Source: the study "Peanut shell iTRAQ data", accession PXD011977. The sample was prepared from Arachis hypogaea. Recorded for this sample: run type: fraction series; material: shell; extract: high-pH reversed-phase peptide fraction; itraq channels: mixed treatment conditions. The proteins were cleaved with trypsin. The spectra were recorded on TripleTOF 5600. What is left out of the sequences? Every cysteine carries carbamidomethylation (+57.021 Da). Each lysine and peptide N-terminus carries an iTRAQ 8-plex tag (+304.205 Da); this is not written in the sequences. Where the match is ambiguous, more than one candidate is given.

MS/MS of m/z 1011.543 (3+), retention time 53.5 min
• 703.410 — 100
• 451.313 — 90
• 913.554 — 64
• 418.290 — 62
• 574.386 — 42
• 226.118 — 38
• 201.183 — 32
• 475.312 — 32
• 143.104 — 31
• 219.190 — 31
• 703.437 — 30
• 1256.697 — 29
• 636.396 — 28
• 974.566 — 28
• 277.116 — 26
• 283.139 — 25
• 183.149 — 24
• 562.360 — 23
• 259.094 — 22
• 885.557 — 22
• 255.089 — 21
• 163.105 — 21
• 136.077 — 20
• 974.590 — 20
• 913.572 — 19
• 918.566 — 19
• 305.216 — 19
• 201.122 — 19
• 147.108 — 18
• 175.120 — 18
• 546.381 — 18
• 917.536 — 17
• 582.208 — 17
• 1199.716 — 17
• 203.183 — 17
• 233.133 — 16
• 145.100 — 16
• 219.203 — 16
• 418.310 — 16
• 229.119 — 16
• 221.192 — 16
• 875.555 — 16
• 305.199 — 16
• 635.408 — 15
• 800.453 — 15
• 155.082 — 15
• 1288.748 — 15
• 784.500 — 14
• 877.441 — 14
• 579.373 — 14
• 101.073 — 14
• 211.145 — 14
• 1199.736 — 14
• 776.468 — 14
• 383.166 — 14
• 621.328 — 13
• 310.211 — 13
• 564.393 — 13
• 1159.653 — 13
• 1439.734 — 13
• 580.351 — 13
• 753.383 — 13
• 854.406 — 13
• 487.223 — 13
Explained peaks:
- 451.313: y(1) +K
- 579.373: y(2) +Q
- 974.590: y(6)
- 1199.716: y(8) +PQ
- 418.290: b(1) +L
- 475.312: b(2) +G
- 574.386: b(3) +V
- 703.437: b(4) +E
- 913.572: b(6) +PL
- 1288.748: b(9) +VFE
- 562.360: y(2)-NH3
- 283.139: int. GPQ
- 310.211: int. PLV
Top hit: LGVEPLVFELDEMGPQGPQLQK
Match confidence: 0.90
Alternatives: none found
Intensity explained: 27%; Backbone bonds with an ion: 10 of 21; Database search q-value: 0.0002; Precursor neutral mass: 3031.607 Da; Stretches of unproven order: P5-L6, V7-E9, L10-G14, P15-Q16, G17-L20